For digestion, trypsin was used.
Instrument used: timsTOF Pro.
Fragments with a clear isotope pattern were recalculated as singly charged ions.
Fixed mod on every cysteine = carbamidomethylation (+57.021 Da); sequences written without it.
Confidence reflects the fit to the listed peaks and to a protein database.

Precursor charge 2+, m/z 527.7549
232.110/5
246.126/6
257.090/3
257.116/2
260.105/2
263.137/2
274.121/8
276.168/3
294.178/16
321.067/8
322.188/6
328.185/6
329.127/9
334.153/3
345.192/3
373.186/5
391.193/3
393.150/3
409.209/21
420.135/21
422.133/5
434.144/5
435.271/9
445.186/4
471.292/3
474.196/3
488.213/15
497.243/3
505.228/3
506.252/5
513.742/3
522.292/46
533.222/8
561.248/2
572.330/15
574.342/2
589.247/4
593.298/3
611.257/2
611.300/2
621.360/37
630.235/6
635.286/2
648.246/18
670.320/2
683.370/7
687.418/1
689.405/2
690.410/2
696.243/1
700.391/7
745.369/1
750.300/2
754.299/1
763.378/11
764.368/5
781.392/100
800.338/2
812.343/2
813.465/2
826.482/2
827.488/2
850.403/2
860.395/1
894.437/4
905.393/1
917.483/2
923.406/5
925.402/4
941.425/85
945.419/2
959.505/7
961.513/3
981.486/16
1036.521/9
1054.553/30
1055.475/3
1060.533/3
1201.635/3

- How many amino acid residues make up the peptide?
  Peptide length = 8 residues.

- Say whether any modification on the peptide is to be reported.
  No modifications to list.

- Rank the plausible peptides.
  LCCVLDFK
P(correct): 99%

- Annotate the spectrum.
  232.110: int CV-CO, 246.126: a2, 260.105: int CV, 274.121: b2, 294.178: y2, 321.067: int CC, 328.185: int VLD, 409.209: y3, 420.135: int CCV, 505.228: a4, 522.292: y4, 533.222: b4, 621.360: y5, 763.378: y6-H2O, 764.368: y6-NH3, 781.392: y6, 923.406: y7-H2O, 941.425: y7

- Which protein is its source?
  Beta-defensin 22 (Defb22, Q8BVC1), residues 57 to 64.

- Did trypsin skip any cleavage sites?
  None present.

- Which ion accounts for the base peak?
  That's y6 at m/z 781.392, in other words the last 6 residues (CVLDFK), charge 1+.